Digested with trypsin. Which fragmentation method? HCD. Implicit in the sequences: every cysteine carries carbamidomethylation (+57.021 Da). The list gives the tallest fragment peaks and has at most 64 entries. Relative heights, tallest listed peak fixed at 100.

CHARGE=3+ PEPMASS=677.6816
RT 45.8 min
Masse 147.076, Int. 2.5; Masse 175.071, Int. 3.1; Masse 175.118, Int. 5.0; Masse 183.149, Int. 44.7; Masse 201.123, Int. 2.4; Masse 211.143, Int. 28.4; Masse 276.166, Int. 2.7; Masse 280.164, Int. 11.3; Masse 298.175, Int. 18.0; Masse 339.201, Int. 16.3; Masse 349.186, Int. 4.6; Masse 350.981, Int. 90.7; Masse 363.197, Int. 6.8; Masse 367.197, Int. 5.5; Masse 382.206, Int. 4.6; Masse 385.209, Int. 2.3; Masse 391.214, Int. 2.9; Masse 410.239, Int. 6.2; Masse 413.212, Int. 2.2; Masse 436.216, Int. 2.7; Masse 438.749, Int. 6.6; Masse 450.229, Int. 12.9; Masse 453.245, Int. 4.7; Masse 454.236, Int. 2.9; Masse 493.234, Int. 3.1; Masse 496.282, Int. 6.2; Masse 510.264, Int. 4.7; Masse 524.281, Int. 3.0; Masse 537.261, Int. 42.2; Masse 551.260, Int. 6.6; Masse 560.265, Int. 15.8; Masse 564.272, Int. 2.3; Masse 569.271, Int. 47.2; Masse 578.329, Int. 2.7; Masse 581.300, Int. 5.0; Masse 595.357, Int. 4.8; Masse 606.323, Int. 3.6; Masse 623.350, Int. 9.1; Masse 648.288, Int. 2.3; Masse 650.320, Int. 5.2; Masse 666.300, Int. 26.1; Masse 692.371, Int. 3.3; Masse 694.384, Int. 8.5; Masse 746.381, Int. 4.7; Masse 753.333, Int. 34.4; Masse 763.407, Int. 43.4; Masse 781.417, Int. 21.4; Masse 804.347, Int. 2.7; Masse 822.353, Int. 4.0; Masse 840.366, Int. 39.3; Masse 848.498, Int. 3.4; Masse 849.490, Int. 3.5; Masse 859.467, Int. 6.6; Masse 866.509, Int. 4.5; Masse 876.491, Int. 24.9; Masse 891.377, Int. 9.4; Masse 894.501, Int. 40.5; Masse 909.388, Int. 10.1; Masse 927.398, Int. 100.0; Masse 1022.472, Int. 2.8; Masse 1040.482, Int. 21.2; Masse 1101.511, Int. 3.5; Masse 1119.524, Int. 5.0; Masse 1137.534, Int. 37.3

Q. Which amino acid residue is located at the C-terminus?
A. R, that is, arginine.

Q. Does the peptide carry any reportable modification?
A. None to report.

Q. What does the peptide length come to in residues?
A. Peptide length = 20 residues.

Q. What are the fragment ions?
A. 147.076 [internal SS-CO], 175.071 [internal SS], 175.118 [y1], 183.149 [internal PL-CO], 201.123 [internal LS], 211.143 [internal PL], 276.166 [y2], 280.164 [internal SIP-H2O], 298.175 [internal SIP], 339.201 [internal PLQ], 363.197 [y3], 385.209 [internal PLSS], 410.239 [b4], 413.212 [internal LQNG], 450.229 [y4], 453.245 [internal PLQN], 496.282 [a5], 510.264 [internal PLQNG], 524.281 [b5], 537.261 [y5], 560.265 [y11-H2O 2+], 564.272 [b6-NH3], 569.271 [y11 2+], 581.300 [b6], 623.350 [internal PLQNGL], 648.288 [y6-H2O], 666.300 [y6], 694.384 [b7], 753.333 [y7], 763.407 [b8-H2O], 781.417 [b8], 822.353 [y8-H2O], 840.366 [y8], 866.509 [a9], 876.491 [b9-H2O], 894.501 [b9], 909.388 [y9-H2O], 927.398 [y9], 1022.472 [y10-H2O], 1040.482 [y10], 1119.524 [y11-H2O], 1137.534 [y11]

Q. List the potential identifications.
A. APLQNGLSIPLSSSESSSTR
Confidence: high, 99%
Next best: -

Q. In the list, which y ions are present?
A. y1, y2, y3, y4, y5, y6, y7, y8, y9, y10 and y11.

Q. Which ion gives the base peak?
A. That's y9 at m/z 927.398, in other words the last 9 residues (SSSESSSTR), charge 1+.